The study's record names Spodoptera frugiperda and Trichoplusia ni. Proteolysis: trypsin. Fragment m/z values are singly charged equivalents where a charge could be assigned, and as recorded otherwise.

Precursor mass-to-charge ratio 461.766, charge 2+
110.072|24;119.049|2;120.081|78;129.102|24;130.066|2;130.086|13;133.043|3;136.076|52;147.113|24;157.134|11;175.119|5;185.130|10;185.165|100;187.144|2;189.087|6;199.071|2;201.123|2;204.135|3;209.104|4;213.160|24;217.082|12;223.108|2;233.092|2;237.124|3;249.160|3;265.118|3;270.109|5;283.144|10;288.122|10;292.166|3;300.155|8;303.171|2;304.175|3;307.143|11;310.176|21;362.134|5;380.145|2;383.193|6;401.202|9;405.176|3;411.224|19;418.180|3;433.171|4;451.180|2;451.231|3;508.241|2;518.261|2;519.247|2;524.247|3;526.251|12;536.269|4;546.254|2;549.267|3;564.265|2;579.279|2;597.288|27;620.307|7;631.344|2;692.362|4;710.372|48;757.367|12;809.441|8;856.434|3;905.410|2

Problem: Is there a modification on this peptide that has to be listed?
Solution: No reportable modification.

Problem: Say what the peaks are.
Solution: 147.113 is y1 +K, 310.176 is y2 +Y, 411.224 is y3 +T, 526.251 is y4 +D, 597.288 is y5 +A, 710.372 is y6 +I, 809.441 is y7 +V, 213.160 is b2 +LV, 129.102 is y1-H2O, 130.086 is y1-NH3, 292.166 is y2-H2O, 508.241 is y4-H2O, 579.279 is y5-H2O, 692.362 is y6-H2O, 185.165 is a2, 157.134 is int IA-CO, 185.130 is int IA, 189.087 is int DT-CO, 199.071 is int DT-H2O, 217.082 is int DT, 237.124 is int TY-CO, 265.118 is int TY, 300.155 is int IAD, 362.134 is int DTY-H2O, 380.145 is int DTY, 401.202 is int IADT, 451.180 is int ADTY, 136.076 is imm. Y

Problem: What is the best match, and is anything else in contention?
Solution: LVIADTYK
Est. probability: 99%
Lower-ranked matches: -

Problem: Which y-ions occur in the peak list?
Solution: y1, y2, y3, y4, y5, y6 and y7.